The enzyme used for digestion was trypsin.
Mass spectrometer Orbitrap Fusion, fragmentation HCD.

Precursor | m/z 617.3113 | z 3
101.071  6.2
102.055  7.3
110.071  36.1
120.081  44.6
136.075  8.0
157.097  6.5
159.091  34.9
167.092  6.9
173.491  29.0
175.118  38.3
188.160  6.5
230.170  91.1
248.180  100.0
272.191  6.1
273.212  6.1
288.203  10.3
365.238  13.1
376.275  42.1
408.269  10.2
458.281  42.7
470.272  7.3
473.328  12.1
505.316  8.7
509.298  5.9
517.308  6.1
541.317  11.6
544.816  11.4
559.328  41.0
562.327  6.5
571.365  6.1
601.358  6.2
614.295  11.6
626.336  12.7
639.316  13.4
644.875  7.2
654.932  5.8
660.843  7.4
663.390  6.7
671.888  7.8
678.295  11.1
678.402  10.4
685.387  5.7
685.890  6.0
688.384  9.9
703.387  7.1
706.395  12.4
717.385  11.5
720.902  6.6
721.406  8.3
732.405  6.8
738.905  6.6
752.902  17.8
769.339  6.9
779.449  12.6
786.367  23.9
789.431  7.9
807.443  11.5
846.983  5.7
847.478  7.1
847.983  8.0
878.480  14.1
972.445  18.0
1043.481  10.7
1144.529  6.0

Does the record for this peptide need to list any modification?
Yes. To report: a TMT 6/10/11-plex tag on the N-terminus, succinylation on K1 and carbamidomethylation on C7.

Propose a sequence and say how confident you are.
[TMT6plex]-K[Succinyl]TFTAWC[Carbamidomethyl]NSHLR
Estimated probability: 90%
Also possible: none close

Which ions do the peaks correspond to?
175.12 y1; 288.20 y2; 626.34 y5; 786.37 y6; 972.45 y7; 1043.48 y8; 1144.53 y9; 458.28 b1; 559.33 b2; 706.40 b3; 807.44 b4; 878.48 b5; 769.34 y6-NH3; 541.32 b2-H2O; 688.38 b3-H2O; 789.43 b4-H2O; 678.40 a3; 779.45 a4; 110.07 Imm-H; 120.08 Imm-F; 159.09 Imm-W; 230.17 cleaved tag

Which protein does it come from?
Actinin, alpha 4 (ACTN4, A0A0B8S0C5), residues 54 to 65.